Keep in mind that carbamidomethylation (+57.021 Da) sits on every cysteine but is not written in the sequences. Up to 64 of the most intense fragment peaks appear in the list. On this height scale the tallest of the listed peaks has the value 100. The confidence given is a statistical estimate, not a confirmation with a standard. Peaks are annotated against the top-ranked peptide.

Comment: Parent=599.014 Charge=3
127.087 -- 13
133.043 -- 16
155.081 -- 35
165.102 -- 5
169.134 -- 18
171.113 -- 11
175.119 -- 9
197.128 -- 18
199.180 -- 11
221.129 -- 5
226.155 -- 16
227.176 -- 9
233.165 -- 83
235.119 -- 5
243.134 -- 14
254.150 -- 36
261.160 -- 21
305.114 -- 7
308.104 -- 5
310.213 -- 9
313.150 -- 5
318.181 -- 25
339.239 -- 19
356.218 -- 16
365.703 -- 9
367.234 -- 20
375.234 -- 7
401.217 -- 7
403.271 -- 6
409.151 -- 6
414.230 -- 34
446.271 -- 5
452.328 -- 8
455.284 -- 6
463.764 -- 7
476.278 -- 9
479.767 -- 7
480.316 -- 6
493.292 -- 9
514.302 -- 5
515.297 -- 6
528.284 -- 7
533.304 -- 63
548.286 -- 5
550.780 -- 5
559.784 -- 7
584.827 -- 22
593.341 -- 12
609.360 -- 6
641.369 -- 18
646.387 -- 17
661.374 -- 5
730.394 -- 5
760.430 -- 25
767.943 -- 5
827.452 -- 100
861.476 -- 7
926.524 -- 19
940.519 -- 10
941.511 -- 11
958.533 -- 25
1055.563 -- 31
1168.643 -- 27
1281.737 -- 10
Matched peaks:
ion	m/z
y1	175.119
y3	375.234
y4	446.271
y5	593.341
y6	730.394
y6^2	365.703
y7	827.452
y7^2	414.230
y8	926.524
y8^2	463.764
y9	1055.563
y9^2	528.284
y10	1168.643
y10^2	584.827
y11	1281.737
y11^2	641.369
y13^3	493.292
y14^2	767.943
b2	261.160
b3	318.181
b5	514.302
a2	233.165
internal GP-CO	127.087
internal GP	155.081
internal PV-CO	169.134
internal PV	197.128
internal II-CO	199.180
internal II	227.176
internal PH	235.119
internal IE	243.134
internal GPV	254.150
internal PVI	310.213
internal IIE	356.218
internal LGPV	367.234
internal VIIE	455.284
Top candidate: FLGPVIIEVPHFASLR 99%
Modified residues: none
Bonds covered: 12 of 15
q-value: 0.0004
From protein: Ankyrin (PSYICH_LOCUS1177, A0A9P0G6T4)
Position in protein: 1024-1039
Protein's organism: Psylliodes chrysocephalus
Observed mass: 1794.020 Da
Order taken from the database: F1-L2, P4-V5, S14-L15
Probable co-eluting peptide: LGFLTFCPTNLGTTVR, 3+, precursor 599.65. Ions: b2 171.113, y5 533.304, y6 646.387, y7 760.430, y8 861.476, y9 958.533

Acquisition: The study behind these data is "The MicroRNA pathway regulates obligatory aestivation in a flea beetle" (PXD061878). Material from Psylliodes chrysocephalus was analysed. Sample details: material: whole body, adult females (pool of 4). The peptides result from digestion with trypsin. Which instrument and fragmentation? Q Exactive and HCD.